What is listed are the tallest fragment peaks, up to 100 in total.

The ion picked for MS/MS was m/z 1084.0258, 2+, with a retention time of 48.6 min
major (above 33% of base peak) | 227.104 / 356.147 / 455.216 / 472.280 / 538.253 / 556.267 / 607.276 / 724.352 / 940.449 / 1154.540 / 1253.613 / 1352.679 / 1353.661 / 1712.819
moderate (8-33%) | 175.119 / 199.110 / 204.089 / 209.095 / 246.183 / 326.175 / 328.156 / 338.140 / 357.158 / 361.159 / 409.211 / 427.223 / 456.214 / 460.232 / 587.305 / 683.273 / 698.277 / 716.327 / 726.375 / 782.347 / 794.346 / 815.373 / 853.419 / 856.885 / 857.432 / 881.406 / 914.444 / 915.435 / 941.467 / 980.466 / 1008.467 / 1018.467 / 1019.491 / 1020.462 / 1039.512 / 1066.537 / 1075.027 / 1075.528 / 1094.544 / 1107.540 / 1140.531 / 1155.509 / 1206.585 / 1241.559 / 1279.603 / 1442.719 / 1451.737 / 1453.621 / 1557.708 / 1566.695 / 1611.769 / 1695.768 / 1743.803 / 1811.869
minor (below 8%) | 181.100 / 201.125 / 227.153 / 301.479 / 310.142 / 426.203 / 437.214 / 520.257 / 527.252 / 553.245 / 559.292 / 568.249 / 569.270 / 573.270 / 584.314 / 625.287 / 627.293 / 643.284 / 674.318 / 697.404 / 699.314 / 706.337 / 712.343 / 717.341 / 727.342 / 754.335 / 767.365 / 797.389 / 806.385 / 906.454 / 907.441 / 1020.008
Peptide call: [Formyl]-TPEVTC[Carbamidomethyl]VVVDVSHEDPEVK, probability 90%
Calculated monoisotopic mass: 2166.0151 Da | Explained intensity: 62%
Interpreted peaks: a2 (199.110), internal VT (201.125), b2-H2O (209.095), b2 (227.104), y2 (246.183), internal PEV (326.175), a3 (328.156), b3-H2O (338.140), b3 (356.147), internal VTC[Carbamidomethyl] (361.159), a4 (427.223), b4-H2O (437.214), b4 (455.216), y4 (472.280), y9²⁺ (520.257), b5-H2O (538.253), b5 (556.267), y10-NH3²⁺ (569.270), y5 (587.305), y11²⁺ (627.293), b6-H2O (698.277), y6-NH3 (699.314), b13-H2O²⁺ (717.341), y13²⁺ (726.375), y14-H2O²⁺ (797.389), y14²⁺ (806.385), b7 (815.373), y7 (853.419), y16²⁺ (906.454), b8 (914.444), y8 (940.449), y18²⁺ (1019.491), y9 (1039.512), prec-H2O²⁺ (1075.027), prec-NH3²⁺ (1075.528), y10 (1154.540), y11 (1253.613), y12 (1352.679), y13 (1451.737), y14 (1611.769), b15 (1695.768), y15 (1712.819), y16 (1811.869)

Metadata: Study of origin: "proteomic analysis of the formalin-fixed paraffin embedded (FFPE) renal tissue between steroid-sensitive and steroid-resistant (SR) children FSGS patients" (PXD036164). The sample derives from Homo sapiens. The sample: material: kidney biopsy, formalin-fixed paraffin-embedded; clinical group: focal segmental glomerulosclerosis (children). Proteins were subjected to digestion with trypsin. Which instrument and fragmentation? Q Exactive HF and HCD.